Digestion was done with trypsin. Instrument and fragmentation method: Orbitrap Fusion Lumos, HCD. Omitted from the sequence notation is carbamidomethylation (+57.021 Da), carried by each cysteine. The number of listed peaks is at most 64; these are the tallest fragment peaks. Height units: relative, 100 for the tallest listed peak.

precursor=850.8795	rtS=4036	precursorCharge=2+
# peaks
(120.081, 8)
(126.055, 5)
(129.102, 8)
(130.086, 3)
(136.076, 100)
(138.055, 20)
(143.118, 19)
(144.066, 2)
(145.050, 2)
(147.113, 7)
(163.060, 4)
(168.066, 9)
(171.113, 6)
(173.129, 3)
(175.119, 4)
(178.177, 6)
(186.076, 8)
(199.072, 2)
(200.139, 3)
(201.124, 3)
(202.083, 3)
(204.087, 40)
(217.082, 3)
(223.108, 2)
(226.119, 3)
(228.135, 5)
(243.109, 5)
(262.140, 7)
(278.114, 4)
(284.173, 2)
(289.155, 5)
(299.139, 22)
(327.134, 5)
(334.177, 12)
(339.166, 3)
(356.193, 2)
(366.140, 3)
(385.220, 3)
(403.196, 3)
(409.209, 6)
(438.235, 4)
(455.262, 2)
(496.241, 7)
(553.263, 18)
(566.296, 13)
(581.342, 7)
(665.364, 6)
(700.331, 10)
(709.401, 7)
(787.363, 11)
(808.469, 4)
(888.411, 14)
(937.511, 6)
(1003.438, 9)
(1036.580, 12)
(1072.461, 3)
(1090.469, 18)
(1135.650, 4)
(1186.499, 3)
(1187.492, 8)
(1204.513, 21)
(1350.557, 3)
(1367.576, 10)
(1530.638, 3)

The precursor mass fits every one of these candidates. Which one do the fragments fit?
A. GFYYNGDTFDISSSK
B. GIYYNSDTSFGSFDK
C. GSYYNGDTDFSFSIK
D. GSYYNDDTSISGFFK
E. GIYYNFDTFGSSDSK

The answer is B. Ion types: b and y; matched: 1 for A, 15 for B, 1 for C, 1 for D and 7 for E.

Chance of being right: 99%
Explained peaks: 147.113 [y1]; 262.140 [y2]; 409.209 [y3]; 496.241 [y4]; 553.263 [y5]; 700.331 [y6]; 787.363 [y7]; 888.411 [y8]; 1003.438 [y9]; 1090.469 [y10]; 1204.513 [y11]; 1367.576 [y12]; 1530.638 [y13]; 171.113 [b2]; 334.177 [b3]; 129.102 [y1-H2O]; 130.086 [y1-NH3]; 1072.461 [y10-H2O]; 1186.499 [y11-H2O]; 1350.557 [y12-NH3]; 1187.492 [b11-H2O]; 143.118 [a2]; 199.072 [internal DT-H2O]; 202.083 [internal NS]; 217.082 [internal DT]; 278.114 [internal YN]; 299.139 [internal YY-CO]; 327.134 [internal YY]; 120.081 [immonium F]; 136.076 [immonium Y]